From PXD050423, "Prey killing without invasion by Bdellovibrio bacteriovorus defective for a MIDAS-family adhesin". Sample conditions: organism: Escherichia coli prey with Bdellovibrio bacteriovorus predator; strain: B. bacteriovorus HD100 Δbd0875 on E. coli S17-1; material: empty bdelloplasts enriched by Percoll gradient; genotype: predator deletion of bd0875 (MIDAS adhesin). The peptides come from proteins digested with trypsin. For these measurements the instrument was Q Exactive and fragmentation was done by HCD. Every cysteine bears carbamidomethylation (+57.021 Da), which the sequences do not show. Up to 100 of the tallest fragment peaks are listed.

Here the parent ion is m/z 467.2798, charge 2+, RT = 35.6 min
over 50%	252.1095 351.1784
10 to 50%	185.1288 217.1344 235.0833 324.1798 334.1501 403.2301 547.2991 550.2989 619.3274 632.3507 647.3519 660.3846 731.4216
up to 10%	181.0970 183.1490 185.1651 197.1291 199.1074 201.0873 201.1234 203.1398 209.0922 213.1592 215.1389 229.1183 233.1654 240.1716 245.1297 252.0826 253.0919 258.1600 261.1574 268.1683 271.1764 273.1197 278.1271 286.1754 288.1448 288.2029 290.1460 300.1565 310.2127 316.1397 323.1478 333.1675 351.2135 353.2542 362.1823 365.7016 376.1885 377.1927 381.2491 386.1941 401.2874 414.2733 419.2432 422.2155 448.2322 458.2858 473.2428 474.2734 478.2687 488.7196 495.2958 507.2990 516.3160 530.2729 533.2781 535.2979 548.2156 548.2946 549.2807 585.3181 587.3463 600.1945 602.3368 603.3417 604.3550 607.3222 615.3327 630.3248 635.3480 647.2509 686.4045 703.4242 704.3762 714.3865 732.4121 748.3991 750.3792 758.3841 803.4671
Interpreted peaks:
| m/z | ion |
|---|---|
| 185.1288 | y2-H2O |
| 185.1651 | internal VL-CO |
| 197.1291 | internal VP |
| 203.1398 | y2 |
| 213.1592 | internal VL |
| 235.0833 | b2-NH3 |
| 252.1095 | b2 |
| 310.2127 | internal PVL |
| 333.1675 | b3-H2O |
| 334.1501 | b3-NH3 |
| 351.1784 | b3 |
| 381.2491 | internal PVLA |
| 448.2322 | b4 |
| 530.2729 | b5-NH3 |
| 547.2991 | b5 |
| 660.3846 | b6 |
| 703.4242 | a7 |
| 731.4216 | b7 |
Best hit: NHVPVLAIA (prob. 0.98)
Matched intensity: 49%; Bonds covered: 6 of 8; Peptide ends: one end was not made by the enzyme; Order not shown by the fragments: N1-H2, I8-A9